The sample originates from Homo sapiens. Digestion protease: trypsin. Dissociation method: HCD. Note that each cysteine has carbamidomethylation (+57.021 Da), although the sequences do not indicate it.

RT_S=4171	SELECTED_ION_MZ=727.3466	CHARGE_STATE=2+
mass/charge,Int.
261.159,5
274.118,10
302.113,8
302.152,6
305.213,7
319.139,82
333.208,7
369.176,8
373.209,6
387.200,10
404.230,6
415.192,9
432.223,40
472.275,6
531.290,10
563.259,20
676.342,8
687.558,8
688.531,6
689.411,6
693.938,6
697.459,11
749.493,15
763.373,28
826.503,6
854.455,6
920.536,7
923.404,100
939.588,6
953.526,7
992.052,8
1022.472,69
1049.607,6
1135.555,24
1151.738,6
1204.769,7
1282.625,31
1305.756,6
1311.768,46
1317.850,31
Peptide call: [Carbamyl]-QFLVCSICLDR (secure, 99%)
PTMs: carbamylation on the N-terminus; Molecular formula: C61H100N18O19S2; Intensity explained: 63%; Backbone bonds with an ion: 7 of 10; Protein match: Tripartite motif-containing protein 3 (TRIM3, O75382); Residues: 18-28; Stretches of unproven order: C8-R11
Matched peaks: {"563.26": "y4", "676.34": "y5", "763.37": "y6", "923.40": "y7", "1022.47": "y8", "1135.56": "y9", "1282.63": "y10", "319.14": "b2", "432.22": "b3", "531.29": "b4", "302.11": "b2-NH3", "415.19": "b3-NH3", "404.23": "a3", "261.16": "FL internal"}